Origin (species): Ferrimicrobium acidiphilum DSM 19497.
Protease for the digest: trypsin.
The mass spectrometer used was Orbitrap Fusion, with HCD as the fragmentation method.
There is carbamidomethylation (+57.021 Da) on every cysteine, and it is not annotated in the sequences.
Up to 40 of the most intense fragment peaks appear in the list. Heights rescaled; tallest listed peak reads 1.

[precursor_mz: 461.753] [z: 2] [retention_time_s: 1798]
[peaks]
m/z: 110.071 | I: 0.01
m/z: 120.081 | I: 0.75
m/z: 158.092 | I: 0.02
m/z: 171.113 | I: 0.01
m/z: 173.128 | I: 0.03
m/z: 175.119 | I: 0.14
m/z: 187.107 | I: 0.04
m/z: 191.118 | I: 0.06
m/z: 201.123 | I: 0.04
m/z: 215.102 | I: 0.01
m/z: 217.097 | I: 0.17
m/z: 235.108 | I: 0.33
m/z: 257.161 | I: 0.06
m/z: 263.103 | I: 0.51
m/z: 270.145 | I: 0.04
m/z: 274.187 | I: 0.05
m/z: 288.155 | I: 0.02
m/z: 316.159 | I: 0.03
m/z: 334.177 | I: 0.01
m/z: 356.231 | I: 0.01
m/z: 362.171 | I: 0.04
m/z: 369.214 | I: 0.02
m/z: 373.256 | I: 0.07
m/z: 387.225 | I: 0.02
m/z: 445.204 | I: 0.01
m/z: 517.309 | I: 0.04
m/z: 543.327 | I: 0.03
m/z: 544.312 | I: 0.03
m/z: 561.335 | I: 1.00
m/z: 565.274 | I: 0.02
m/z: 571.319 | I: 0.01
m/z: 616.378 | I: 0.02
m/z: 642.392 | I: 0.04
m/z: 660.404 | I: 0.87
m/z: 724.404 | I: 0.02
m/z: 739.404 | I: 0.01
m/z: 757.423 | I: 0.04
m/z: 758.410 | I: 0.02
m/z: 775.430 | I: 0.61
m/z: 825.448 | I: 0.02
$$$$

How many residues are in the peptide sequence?
Length: 8 residues.

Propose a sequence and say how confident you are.
FDVTSVVR (secure, 99%)

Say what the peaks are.
mz,ion
120.081,immonium F
158.092,y1-17
173.128,int VT-28
175.119,y1
187.107,int SV
201.123,int VT
215.102,int DV
235.108,a2
257.161,y2-17
263.103,b2
270.145,int VTS-18
274.187,y2
288.155,int VTS
334.177,a3
356.231,y3-17
362.171,b3
373.256,y3
387.225,int VTSV
445.204,b4-18
543.327,y5-18
544.312,y5-17
561.335,y5
642.392,y6-18
660.404,y6
757.423,y7-18
758.410,y7-17
775.430,y7

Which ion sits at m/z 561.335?
That peak, m/z 561.335, is y5: the last 5 residues (TSVVR), charge 1+.